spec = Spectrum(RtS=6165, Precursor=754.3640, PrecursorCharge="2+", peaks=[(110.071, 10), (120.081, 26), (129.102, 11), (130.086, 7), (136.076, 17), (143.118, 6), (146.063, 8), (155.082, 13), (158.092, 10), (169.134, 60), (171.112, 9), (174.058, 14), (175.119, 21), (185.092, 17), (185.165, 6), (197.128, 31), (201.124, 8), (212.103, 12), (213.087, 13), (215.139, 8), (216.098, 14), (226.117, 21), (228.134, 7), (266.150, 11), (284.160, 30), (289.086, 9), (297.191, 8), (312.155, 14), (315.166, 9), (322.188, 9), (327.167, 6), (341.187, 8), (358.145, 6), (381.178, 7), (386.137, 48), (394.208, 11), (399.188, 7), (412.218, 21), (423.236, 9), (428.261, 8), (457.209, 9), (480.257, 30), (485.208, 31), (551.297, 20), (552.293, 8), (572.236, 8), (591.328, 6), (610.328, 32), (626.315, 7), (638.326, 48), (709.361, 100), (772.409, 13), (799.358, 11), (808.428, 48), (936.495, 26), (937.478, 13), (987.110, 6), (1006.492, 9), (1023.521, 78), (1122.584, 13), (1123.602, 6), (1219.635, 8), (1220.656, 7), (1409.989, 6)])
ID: (ac)-MDPVSQVASAGTFR
Match confidence: 0.99
Next best: -
Modified residues: acetylation on the N-terminus; Formula: C64H102N18O22S; Theoretical neutral mass: 1506.7137 Da; Intensity explained: 79%; Bond coverage: 13 of 13; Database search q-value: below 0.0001; Organism: Mus musculus; Observed mass: 1506.713 Da; Residues the ladder does not order: none
Fragment assignments: {"imm(F)": 120.081, "internal-VA-CO": 143.118, "a1": 146.063, "y1-NH3": 158.092, "internal-PV-CO": 169.134, "internal-VA": 171.112, "b1": 174.058, "y1": 175.119, "internal-DP-CO": 185.092, "internal-PV": 197.128, "internal-DP": 213.087, "internal-SQ": 216.098, "internal-QV": 228.134, "internal-PVS-H2O": 266.150, "internal-PVS": 284.160, "b2": 289.086, "internal-DPV": 312.155, "internal-VSQ": 315.166, "y2": 322.188, "a3": 358.145, "b3": 386.137, "internal-DPVS": 399.188, "internal-PVSQ": 412.218, "y3": 423.236, "a4": 457.209, "y4": 480.257, "b4": 485.208, "y5": 551.297, "b5": 572.236, "y12^2": 610.328, "y6": 638.326, "y7": 709.361, "b7": 799.358, "y8": 808.428, "y9": 936.495, "y10-NH3": 1006.492, "y10": 1023.521, "y11": 1122.584, "y12": 1219.635}

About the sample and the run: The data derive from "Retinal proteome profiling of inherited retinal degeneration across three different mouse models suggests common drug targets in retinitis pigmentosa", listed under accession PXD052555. Biological source: Mus musculus. Digestion of the proteins employed trypsin. Note that the data were acquired on Q Exactive with HCD fragmentation.